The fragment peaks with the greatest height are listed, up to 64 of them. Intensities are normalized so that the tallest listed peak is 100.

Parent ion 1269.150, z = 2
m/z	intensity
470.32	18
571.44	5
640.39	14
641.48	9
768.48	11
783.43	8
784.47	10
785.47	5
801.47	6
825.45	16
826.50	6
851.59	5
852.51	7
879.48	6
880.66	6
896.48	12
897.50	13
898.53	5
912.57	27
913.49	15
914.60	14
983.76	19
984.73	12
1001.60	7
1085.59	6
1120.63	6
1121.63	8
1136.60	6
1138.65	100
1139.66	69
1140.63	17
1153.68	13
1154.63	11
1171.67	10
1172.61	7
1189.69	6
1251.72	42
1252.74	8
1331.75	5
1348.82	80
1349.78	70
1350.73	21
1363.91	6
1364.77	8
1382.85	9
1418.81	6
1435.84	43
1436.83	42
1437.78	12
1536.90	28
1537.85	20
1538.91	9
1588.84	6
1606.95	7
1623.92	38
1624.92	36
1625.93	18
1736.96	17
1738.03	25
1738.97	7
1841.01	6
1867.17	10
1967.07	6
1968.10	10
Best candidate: LTNLETELSTSPLPESGQGIGHTR (99%)
Mods: none | Chemical formula: C107H177N31O40 | Calculated monoisotopic mass: 2536.2769 Da | Explained intensity: 79% | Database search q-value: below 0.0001 | Measured neutral mass: 2536.285 Da
Identified fragments: y4+ at 470.32, b5+ at 571.44, y6+ at 640.39, y7+ at 768.48, b7-H2O+ at 783.43, b7-NH3+ at 784.47, b7-NH3+ isotope at 785.47, b7+ at 801.47, y8+ at 825.45, y8+ isotope at 826.50, b8-H2O+ at 896.48, b8-NH3+ at 897.50, b8-NH3+ isotope at 898.53, y9+ at 912.57, y9+ isotope at 913.49, b8+ at 914.60, b9+ at 1001.60, b10-NH3+ at 1085.59, y11-H2O+ at 1120.63, y11-NH3+ at 1121.63, y11+ at 1138.65, y11+ isotope at 1139.66, b11-H2O+ at 1171.67, b11+ at 1189.69, y12+ at 1251.72, y12+ isotope at 1252.74, y13-NH3+ at 1331.75, y13+ at 1348.82, y13+ isotope at 1349.78, b13-NH3+ at 1382.85, y14-NH3+ at 1418.81, y14+ at 1435.84, y14+ isotope at 1436.83, y15+ at 1536.90, y15+ isotope at 1537.85, y16-NH3+ at 1606.95, y16+ at 1623.92, y16+ isotope at 1624.92, b15+ at 1625.93, y17+ at 1736.96, y19+ at 1967.07

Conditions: Organism: Cutibacterium granulosum DSM 20700. Proteins were digested with trypsin. The peptide ions were fragmented by CID; the mass spectrometer was Orbitrap Fusion Lumos. Fragments were measured at unit resolution, so match them within 0.5 m/z.